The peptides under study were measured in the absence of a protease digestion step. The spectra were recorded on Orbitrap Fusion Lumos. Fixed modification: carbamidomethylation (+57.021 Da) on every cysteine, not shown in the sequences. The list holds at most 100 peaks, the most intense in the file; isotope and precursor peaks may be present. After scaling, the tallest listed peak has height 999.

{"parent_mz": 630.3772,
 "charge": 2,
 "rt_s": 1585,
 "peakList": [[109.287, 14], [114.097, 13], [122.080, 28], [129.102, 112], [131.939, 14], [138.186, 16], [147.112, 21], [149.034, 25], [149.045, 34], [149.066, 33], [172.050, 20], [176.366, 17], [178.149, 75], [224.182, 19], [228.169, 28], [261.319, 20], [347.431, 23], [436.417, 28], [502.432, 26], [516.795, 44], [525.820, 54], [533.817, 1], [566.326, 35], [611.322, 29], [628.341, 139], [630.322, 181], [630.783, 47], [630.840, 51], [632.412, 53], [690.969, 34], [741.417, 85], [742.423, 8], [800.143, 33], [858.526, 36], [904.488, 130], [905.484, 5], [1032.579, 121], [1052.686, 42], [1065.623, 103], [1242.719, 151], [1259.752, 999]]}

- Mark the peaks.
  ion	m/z
y1 +K	147.11
y5	628.34
y6 +L	741.42
y7 +Y	904.49
y8 +K	1032.58
y8^2	516.80
y9^2 +V	566.33
b2 +KV	228.17
b5 +KYL	632.41
y1-H2O	129.10
y6+i	742.42
y7+i	905.48

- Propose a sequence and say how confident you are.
  KVKYLPQQQK (secure)

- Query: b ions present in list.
  b2 and b5.

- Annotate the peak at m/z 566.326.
  The peak at m/z 566.326 is y9^2: the last 9 residues (VKYLPQQQK), charge 2+.